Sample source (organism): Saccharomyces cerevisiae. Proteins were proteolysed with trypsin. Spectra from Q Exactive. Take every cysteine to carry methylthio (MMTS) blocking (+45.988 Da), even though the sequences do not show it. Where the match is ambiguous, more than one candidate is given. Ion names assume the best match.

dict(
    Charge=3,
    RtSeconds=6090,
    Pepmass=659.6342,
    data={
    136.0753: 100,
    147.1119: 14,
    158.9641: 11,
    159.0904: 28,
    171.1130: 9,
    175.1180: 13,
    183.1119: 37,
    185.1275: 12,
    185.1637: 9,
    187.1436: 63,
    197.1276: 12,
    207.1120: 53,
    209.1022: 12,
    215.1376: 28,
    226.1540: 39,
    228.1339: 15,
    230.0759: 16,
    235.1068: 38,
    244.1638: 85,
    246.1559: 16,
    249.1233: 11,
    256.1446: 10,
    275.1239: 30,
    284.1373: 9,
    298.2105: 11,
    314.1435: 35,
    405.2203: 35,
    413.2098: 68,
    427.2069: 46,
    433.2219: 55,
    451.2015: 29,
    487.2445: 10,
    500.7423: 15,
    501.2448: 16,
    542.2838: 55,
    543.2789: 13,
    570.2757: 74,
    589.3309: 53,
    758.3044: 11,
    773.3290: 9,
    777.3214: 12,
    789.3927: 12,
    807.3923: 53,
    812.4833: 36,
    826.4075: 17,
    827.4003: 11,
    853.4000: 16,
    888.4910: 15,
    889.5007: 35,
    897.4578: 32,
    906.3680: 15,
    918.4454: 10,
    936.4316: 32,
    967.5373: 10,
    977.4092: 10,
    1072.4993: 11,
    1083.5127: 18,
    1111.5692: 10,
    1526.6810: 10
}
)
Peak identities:
314.1435,y3
451.2015,y4
777.3214,y6
906.3680,y7
977.4092,y8
433.2219,b4
570.2757,b5
853.4000,b7
427.2069,b7++
500.7423,b8++
1526.6810,b12
936.4316,b15++
405.2203,a4
542.2838,a5
136.0753,Imm-Y
159.0904,Imm-W
501.2448,b8++ M+1
Proposed sequence: (pyro)-QALHHPWFAEYYHHAS [99%]
PTMs: cyclisation to pyroglutamate on the N-terminus
Elemental formula: C95H117N25O23
Precursor error: +2.7 ppm
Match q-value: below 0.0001
From protein: Cyclin-dependent protein kinase PHO85 (PHO85, P17157)
Location: 290-305